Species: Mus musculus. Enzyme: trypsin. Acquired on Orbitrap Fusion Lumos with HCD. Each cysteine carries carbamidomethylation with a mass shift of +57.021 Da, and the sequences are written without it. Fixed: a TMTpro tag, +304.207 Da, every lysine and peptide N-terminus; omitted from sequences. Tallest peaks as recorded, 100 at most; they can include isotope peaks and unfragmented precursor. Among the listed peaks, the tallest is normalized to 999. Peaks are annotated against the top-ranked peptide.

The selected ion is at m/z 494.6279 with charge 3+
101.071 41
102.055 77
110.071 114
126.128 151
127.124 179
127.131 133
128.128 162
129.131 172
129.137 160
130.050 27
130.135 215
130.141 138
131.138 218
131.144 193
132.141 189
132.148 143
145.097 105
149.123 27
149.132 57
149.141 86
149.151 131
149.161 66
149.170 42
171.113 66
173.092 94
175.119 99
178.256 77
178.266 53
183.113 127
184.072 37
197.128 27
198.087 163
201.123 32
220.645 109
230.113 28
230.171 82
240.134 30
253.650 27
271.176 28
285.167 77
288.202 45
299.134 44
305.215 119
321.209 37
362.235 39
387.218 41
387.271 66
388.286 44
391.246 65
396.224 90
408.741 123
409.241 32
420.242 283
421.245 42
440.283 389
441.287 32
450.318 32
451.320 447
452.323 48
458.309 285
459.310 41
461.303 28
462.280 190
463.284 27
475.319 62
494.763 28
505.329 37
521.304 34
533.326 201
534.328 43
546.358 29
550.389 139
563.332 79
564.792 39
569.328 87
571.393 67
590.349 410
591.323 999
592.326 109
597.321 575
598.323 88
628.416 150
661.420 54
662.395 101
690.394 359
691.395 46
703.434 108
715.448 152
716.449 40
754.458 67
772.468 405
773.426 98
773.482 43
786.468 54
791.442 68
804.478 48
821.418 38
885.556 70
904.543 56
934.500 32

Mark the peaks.
175.119 is y1 +R; 288.202 is y2 +L; 387.271 is y3 +V; 458.309 is y4 +A; 571.393 is y5 +L; 628.416 is y6 +G; 715.448 is y7 +S; 772.468 is y8 +G; 885.556 is y9 +L; 597.321 is b2 +YE; 271.176 is y2-NH3; 754.458 is y8-H2O; 440.283 is a1; 569.328 is a2; 102.055 is immonium E; 305.215 is tag ion; 126.128 is tag reporter; 127.124 is tag reporter; 127.131 is tag reporter; 128.128 is tag reporter; 129.131 is tag reporter; 129.137 is tag reporter; 130.135 is tag reporter; 130.141 is tag reporter; 131.138 is tag reporter; 131.144 is tag reporter; 132.141 is tag reporter; 132.148 is tag reporter; 441.287 is a1 iso1; 459.310 is y4 iso1; 598.323 is b2 iso1; 716.449 is y7 iso1

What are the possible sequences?
YELGSGLAVLR - 0.99